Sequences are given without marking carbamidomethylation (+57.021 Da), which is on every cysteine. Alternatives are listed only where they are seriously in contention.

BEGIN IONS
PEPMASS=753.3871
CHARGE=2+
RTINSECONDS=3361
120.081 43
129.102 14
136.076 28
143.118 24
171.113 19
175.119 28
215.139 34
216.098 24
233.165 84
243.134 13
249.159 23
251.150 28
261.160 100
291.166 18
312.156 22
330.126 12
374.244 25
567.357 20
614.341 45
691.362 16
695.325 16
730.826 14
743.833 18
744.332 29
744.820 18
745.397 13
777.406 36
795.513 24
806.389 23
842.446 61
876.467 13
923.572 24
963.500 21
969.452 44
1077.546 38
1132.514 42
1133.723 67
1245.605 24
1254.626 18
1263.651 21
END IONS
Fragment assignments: 120.081 -> imm(F), 129.102 -> y1-H2O, 136.076 -> imm(Y), 233.165 -> a2, 261.160 -> b2, 291.166 -> y3, 374.244 -> b3, 691.362 -> y7, 806.389 -> y8, 969.452 -> y9, 1132.514 -> y10, 1245.605 -> y11
Possible identities: {"LFLYYDGETISGK": "90%"}
Formula: C71H104N14O22 | Error: +9.7 ppm | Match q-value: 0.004 | Taxon: Psylliodes chrysocephalus | Precursor neutral mass: 1504.760 Da | Residues whose order the peaks leave open: L1-F2, G7-I10, S11-K13

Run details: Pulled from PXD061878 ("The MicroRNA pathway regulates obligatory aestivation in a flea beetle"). The material is from Psylliodes chrysocephalus. Experimental condition: material: whole body, adult females (pool of 4). Proteolytic enzyme: trypsin. How were the spectra acquired? On Q Exactive, using HCD.